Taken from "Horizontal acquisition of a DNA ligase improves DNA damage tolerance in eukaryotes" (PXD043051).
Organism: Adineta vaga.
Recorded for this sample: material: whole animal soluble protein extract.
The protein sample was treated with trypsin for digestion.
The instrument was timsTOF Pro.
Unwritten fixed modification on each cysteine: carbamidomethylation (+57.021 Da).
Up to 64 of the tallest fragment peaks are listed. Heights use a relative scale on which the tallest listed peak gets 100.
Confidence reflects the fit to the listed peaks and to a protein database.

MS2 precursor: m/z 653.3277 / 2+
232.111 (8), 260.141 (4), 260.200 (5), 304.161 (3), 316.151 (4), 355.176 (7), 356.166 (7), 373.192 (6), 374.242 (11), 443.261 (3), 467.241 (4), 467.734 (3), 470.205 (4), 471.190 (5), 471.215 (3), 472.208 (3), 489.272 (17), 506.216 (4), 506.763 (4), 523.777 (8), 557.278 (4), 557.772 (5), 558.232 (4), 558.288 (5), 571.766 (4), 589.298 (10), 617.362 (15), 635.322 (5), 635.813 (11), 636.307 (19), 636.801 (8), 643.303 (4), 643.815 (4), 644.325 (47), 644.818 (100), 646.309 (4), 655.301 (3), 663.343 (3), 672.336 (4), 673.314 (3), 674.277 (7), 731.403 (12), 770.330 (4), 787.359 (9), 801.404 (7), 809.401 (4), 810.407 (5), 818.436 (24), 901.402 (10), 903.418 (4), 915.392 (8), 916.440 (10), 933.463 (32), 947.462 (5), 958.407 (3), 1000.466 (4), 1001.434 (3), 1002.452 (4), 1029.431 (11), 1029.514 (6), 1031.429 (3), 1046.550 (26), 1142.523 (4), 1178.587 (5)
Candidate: QMLDSNKDNLK
Confidence: high
Mods: none; Elemental formula: C53H92N16O20S; Theoretical neutral mass: 1304.6395 Da; Error: +1.1 ppm; Share of listed intensity explained: 69%; Bonds covered: 9 of 10; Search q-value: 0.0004; Order taken from the database: L10-K11
Assignments: 232.111 -> a2+ | 260.200 -> y2+ | 316.151 -> LDS internal | 355.176 -> b3-H2O+ | 356.166 -> b3-NH3+ | 373.192 -> b3+ | 374.242 -> y3+ | 467.241 -> y8++ | 470.205 -> b4-H2O+ | 471.190 -> b4-NH3+ | 489.272 -> y4+ | 523.777 -> y9++ | 558.232 -> b5-NH3+ | 571.766 -> b10-NH3++ | 589.298 -> y10++ | 617.362 -> y5+ | 644.325 -> p-H2O++ | 644.818 -> p-NH3++ | 731.403 -> y6+ | 801.404 -> y7-NH3+ | 818.436 -> y7+ | 915.392 -> b8-NH3+ | 916.440 -> y8-NH3+ | 933.463 -> y8+ | 1029.431 -> b9-NH3+ | 1029.514 -> y9-NH3+ | 1046.550 -> y9+ | 1142.523 -> b10-NH3+